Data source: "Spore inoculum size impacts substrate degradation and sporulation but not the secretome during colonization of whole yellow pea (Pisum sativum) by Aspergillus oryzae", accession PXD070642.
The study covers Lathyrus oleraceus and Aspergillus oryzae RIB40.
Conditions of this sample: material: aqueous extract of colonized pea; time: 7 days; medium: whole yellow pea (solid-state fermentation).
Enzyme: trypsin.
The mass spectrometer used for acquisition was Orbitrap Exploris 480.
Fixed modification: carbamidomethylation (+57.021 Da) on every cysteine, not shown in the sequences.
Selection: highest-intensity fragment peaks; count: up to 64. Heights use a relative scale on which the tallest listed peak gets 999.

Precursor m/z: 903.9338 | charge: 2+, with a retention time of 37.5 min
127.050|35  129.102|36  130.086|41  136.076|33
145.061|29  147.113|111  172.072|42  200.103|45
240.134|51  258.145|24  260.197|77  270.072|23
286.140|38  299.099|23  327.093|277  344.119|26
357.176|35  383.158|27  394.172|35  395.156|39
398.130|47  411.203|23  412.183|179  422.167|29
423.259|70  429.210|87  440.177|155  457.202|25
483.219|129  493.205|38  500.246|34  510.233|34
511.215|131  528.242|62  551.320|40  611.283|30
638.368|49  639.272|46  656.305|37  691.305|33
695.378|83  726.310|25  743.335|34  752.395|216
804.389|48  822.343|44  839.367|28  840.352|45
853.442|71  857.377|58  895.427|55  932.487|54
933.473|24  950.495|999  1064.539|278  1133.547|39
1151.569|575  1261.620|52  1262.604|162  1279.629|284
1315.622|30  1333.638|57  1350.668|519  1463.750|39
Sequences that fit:
- GNN[Deamidated]GIAQSNPTGGSQYLK | fairly high, 90%
Calculated monoisotopic mass: 1805.8544 Da | Explained intensity: 85% | Cleavages seen: 14 of 17 | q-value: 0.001 | Species: Aspergillus oryzae | Residues the ladder does not order: G1-N2, N3-G4, G13-S14
Peak labels: 147.113: y1, 260.197: y2, 423.259: y3, 551.320: y4, 695.378: y6, 752.395: y7, 853.442: y8, 950.495: y9, 1064.539: y10, 1151.569: y11, 1279.629: y12, 1350.668: y13, 1463.750: y14, 172.072: b2, 344.119: b4, 457.202: b5, 528.242: b6, 656.305: b7, 743.335: b8, 857.377: b9, 129.102: y1-H2O, 130.086: y1-NH3, 932.487: y9-H2O, 933.473: y9-NH3, 1261.620: y12-H2O, 1262.604: y12-NH3, 1333.638: y13-NH3, 270.072: b3-NH3, 327.093: b4-NH3, 440.177: b5-NH3, 510.233: b6-H2O, 511.215: b6-NH3, 639.272: b7-NH3, 726.310: b8-NH3, 839.367: b9-H2O, 840.352: b9-NH3, 429.210: a5, 500.246: a6, 895.427: precursor-NH3++, 127.050: GS-H2O internal, 145.061: GS internal, 200.103: AQ internal, 286.140: N[Deamidated]GI internal, 357.176: N[Deamidated]GIA internal, 136.076: imm Y